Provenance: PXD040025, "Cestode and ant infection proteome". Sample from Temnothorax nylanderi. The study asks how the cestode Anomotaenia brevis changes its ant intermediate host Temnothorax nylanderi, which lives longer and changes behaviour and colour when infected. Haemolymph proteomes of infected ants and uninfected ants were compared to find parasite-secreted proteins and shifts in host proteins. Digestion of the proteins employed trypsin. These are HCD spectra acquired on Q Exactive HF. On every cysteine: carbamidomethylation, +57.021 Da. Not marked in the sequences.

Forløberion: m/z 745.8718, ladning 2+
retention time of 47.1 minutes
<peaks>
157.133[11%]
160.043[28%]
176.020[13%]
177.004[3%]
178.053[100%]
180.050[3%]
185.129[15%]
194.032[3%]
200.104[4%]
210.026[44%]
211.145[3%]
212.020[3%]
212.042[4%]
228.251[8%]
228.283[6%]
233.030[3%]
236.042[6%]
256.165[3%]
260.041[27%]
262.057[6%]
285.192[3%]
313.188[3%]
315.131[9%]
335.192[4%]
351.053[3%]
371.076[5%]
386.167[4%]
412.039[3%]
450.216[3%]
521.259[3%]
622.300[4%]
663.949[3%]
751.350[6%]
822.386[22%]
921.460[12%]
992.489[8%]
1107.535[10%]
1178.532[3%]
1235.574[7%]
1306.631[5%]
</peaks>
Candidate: LAAGADAAAETVDSTK (confidence 99%)
Modifications: none | Elemental formula: C61H103N17O26 | Calculated mass: 1489.7260 Da | Precursor error: +2.0 ppm | Matched intensity: 24% | Measured neutral mass: 1489.729 Da | Stretches of unproven order: L1-A2, A8-V12, S14-K16
Interpreted peaks: 157.133 [a2]; 185.129 [b2]; 200.104 [int AAG]; 256.165 [b3]; 285.192 [a4]; 313.188 [b4]; 315.131 [int AGAD]; 335.192 [y3]; 450.216 [y4]; 921.460 [y9]; 992.489 [y10]; 1107.535 [y11]; 1178.532 [y12]; 1235.574 [y13]; 1306.631 [y14]